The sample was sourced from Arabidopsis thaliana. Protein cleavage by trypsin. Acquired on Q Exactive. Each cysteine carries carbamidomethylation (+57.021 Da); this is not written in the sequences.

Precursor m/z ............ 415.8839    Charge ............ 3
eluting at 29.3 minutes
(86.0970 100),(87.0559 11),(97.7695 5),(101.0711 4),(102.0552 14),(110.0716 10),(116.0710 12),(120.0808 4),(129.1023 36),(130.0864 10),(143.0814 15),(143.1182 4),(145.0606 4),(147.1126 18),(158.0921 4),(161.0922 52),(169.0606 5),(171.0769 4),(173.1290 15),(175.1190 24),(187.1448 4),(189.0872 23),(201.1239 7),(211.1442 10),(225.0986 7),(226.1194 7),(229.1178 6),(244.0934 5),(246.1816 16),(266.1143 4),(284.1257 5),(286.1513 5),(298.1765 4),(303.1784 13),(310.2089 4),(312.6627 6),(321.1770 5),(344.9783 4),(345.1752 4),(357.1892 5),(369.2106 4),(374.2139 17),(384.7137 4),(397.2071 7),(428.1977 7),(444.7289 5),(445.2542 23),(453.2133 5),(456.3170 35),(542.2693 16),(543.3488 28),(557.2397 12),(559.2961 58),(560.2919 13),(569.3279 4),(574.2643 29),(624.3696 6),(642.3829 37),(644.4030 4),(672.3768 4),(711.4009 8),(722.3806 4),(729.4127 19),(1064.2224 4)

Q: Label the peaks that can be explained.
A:
175.1190 → y(1) +R
303.1784 → y(2) +Q
374.2139 → y(3) +A
445.2542 → y(4) +A
559.2961 → y(5) +N
672.3768 → y(6) +I
574.2643 → b(5)
158.0921 → y(1)-NH3
286.1513 → y(2)-NH3
357.1892 → y(3)-NH3
542.2693 → y(5)-NH3
428.1977 → b(4)-NH3
557.2397 → b(5)-NH3
86.0970 → L/I immonium
87.0559 → N immonium
101.0711 → Q immonium
102.0552 → E immonium

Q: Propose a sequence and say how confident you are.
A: KAMNEINAAQR (99%)